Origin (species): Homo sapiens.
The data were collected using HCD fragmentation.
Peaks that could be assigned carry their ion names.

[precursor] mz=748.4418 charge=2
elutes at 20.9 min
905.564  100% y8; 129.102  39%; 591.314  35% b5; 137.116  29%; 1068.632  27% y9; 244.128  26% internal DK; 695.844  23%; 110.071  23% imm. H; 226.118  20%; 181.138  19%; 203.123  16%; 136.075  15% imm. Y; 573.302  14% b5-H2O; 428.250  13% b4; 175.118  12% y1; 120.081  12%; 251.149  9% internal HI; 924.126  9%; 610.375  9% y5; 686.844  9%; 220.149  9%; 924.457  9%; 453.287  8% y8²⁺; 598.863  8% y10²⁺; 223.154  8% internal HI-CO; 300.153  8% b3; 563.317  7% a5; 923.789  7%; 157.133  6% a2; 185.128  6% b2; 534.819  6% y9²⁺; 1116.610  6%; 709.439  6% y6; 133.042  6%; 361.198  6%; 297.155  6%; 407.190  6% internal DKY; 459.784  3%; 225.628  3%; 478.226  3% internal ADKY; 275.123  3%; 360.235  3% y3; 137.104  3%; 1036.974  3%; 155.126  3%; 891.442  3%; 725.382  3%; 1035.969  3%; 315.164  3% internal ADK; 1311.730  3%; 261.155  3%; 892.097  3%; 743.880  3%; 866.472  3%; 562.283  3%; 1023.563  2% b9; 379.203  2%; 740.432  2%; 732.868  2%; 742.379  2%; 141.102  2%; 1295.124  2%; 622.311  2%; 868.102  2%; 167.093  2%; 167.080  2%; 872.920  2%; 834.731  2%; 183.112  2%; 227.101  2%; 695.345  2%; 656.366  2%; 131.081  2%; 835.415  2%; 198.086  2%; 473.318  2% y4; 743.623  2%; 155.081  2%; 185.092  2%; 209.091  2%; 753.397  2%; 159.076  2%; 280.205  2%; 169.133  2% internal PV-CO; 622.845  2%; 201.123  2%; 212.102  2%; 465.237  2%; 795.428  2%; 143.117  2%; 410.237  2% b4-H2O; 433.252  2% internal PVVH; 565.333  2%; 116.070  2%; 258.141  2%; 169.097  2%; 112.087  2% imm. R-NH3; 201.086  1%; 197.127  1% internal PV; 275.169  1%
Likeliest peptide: LADKYPVVHIGKR
Estimated confidence: 99%
Chemical formula: C69H114N20O17
Monoisotopic mass: 1494.8671 Da
Intensity explained: 52%